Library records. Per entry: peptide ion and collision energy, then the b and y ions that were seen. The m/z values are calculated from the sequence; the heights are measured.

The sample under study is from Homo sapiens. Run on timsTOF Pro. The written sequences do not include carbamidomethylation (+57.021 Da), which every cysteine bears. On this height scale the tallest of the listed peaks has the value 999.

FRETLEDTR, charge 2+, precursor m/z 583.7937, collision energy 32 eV
276.167 539 y2
647.351 79 b5
734.368 439 y6
776.394 79 b6
863.411 208 y7
891.421 999 b7
992.468 381 b8

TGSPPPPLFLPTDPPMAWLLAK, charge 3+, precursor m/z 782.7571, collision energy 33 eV
444.318 805 y4
571.307 782 y10 2+
634.320 451 b7
670.358 999 y12 2+
747.404 508 b8
832.475 360 y7
894.472 748 b9
929.528 263 y8
954.029 240 y17 2+
1007.556 303 b10
1026.580 331 y9
1051.081 628 y19 2+
1141.607 114 y10
1242.655 548 y11
1320.683 714 b13
1339.708 519 y12

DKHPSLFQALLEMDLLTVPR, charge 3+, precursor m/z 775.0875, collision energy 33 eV
413.216 670 b7 2+
472.288 395 y4
512.764 560 b9 2+
569.306 516 b10 2+
585.372 999 y5
625.848 395 b11 2+
678.357 373 b6
690.370 406 b12 2+
698.456 384 y6
813.483 456 y7
869.945 549 b15 2+
926.487 461 b16 2+
944.523 434 y8
953.484 368 b8
977.011 472 b17 2+
1024.521 467 b9
1026.545 604 b18 2+
1073.566 834 y9
1137.605 401 b10
1186.650 225 y10

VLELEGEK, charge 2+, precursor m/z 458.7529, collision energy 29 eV
333.177 999 y3
462.219 708 y4
575.304 972 y5
704.346 799 y6
817.430 490 y7

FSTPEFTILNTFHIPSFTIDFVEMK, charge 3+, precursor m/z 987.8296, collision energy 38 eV
441.225 970 y7 2+
506.264 466 y4
709.319 752 b6
768.360 685 y6
824.922 913 b14 2+
923.451 799 b8
963.477 970 y16 2+
1020.019 999 y17 2+
1036.535 514 b9
1127.085 837 y19 2+
1313.645 380 y11
1313.667 409 y22 2+

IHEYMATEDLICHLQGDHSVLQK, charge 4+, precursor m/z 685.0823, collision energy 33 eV
380.193 392 b3
388.255 642 y3
487.324 738 y4
631.336 797 y11 2+
674.297 274 b5
711.351 547 y12 2+
711.415 226 y6
745.334 803 b6
767.893 428 y13 2+
824.435 642 y14 2+
826.442 613 y7
846.381 434 b7
881.949 999 y15 2+
883.463 505 y8
946.470 511 y16 2+
996.994 862 y17 2+
1011.522 268 y9
1013.953 464 b17 2+
1090.451 54 b9
1098.033 648 y19 2+
1421.695 345 y12

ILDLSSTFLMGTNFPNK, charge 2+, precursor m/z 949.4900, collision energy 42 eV
342.202 848 b3
358.208 999 y3
505.277 361 y4
619.320 445 y5
720.367 378 y6
730.398 865 b7
777.389 428 y7
877.467 806 b8
908.429 630 y8
990.551 596 b9
1021.514 361 y9
1121.591 369 b10
1168.582 697 y10
1356.662 411 y12
1443.694 411 y13
1556.778 277 y14

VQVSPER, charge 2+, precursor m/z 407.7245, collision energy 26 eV
327.203 546 b3
401.214 749 y3
488.246 562 y4
587.315 968 y5
640.330 726 b6
715.373 999 y6

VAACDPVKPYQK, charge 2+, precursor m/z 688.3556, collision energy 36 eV
402.181 790 b4
438.235 651 y3
517.208 976 b5
535.287 403 y4
841.424 542 b8
859.504 999 y7
974.531 341 y8
1134.561 256 y9

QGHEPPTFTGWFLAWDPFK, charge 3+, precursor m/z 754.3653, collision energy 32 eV
391.234 815 y3
452.189 328 b4
506.261 999 y4
605.308 381 y9 2+
619.783 332 b11 2+
692.340 631 y5
693.317 332 b12 2+
747.342 463 b7
749.859 413 b13 2+
763.377 676 y6
785.378 475 b14 2+
876.461 307 y7
894.410 336 b8
935.931 168 b16 2+
1023.530 553 y8
1052.480 598 b10
1209.609 217 y9
1266.631 467 y10
1367.678 164 y11